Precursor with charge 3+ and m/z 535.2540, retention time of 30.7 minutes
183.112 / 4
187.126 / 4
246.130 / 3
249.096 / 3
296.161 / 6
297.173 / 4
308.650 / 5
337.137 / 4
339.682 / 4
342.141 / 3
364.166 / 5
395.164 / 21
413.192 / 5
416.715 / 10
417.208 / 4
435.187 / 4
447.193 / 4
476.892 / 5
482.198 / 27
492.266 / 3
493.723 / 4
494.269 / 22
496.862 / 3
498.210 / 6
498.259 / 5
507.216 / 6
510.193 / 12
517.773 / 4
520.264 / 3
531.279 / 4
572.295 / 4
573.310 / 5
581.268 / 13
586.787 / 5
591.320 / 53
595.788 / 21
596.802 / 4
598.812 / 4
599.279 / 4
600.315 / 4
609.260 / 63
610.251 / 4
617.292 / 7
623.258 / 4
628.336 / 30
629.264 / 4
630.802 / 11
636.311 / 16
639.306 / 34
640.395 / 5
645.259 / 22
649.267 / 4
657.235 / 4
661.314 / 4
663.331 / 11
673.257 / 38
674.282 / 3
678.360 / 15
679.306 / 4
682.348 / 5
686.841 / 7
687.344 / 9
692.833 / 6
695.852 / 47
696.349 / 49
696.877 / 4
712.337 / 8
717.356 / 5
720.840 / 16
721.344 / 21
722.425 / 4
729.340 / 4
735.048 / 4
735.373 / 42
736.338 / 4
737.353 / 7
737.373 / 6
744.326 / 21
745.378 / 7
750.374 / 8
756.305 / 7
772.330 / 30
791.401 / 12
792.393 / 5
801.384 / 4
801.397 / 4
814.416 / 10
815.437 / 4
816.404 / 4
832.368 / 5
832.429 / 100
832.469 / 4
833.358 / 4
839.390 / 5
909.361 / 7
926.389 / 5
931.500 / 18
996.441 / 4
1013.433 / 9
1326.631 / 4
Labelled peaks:
494.269	y4
591.320	y5 +P
296.161	y5++
678.360	y6 +S
339.682	y6++
735.373	y7 +G
832.429	y8 +P
416.715	y8++
931.500	y9 +V
598.812	y11++ +QH
663.331	y12++ +E
720.840	y13++ +N(deam)
673.257	b5
337.137	b5++
772.330	b6 +V
435.187	b7++ +P
926.389	b8 +G
1013.433	b9 +S
507.216	b9++
573.310	y5-H2O
717.356	y7-H2O
814.416	y8-H2O
712.337	y13-NH3++
909.361	b8-NH3
498.210	b9-H2O++
645.259	a5
744.326	a6
395.164	EQH internal
417.208	PFTA internal
510.193	N(deam)EQH internal
721.344	y13++ isotope
Rank 1: YN(deam)EQHVPGSPFTAR (firm)
Elemental formula: C71H102N20O23
Monoisotopic mass: 1602.7427 Da
Precursor error: -1.6 ppm
Matched intensity: 48%
Backbone bonds with an ion: 9 of 13
From protein: Filamin-A (FLNA, P21333)
Stretches of unproven order: Q4-H5, F11-R14

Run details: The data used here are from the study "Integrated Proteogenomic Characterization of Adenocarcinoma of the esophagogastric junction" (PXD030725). organism=Homo sapiens. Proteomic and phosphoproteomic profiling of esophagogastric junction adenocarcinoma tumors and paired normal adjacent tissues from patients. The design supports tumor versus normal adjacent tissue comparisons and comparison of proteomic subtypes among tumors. Experimental condition: material: esophagogastric junction tissue. Protease used: trypsin. Instrument | autoflex.